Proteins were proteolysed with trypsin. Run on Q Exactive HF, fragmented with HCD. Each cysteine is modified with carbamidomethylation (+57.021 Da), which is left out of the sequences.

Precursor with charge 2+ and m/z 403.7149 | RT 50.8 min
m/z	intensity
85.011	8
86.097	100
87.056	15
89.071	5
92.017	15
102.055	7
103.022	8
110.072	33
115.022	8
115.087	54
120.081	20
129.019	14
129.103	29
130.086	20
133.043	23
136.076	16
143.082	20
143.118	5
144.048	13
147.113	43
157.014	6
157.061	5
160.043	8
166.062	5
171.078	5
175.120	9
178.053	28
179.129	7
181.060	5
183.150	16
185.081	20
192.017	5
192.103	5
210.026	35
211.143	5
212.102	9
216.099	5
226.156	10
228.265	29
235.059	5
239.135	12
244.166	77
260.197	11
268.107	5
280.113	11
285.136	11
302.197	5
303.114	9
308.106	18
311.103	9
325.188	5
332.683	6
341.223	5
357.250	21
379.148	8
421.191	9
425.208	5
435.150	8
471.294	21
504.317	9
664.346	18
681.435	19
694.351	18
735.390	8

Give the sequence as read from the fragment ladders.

The precursor ion at m/z 403.7149 carries charge 2+, so its neutral mass is 805.415 Da.

With water plus a proton (19.018) as the starting point, the y ladder from the C-terminus reads:
y1 147.113: +128.095 = K
y2 244.166: +97.053 = P
y3 357.250: +113.084 = L/I
y4 504.317: +147.067 = F
y5 664.346: +160.029 = C(+57.02)
y6 735.390: +71.044 = A
Between the last y ion and the whole peptide (MH+): 71.03 = A

b ladder, starting at 1.007 for a proton, read from the N-terminus:
b2 143.082: +142.075 = perhaps A + A
b3 303.114: +160.032 = C(+57.02)

The assignment is AACFLPK, and calculation gives its mass as 805.416 Da. The masses do not tell L from I, so that choice is not read from the ladders.

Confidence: 99%
Assigned peaks:
mz,ion
147.113,y1
244.166,y2
357.250,y3
504.317,y4
664.346,y5
332.683,y5 2+
735.390,y6
143.082,b2
303.114,b3
129.103,y1-H2O
130.086,y1-NH3
226.156,y2-H2O
115.087,a2
183.150,internal-LP-CO
211.143,internal-LP
280.113,internal-CF-CO
308.106,internal-CF
421.191,internal-CFL
86.097,imm L/I
120.081,imm F
133.043,imm C(cam)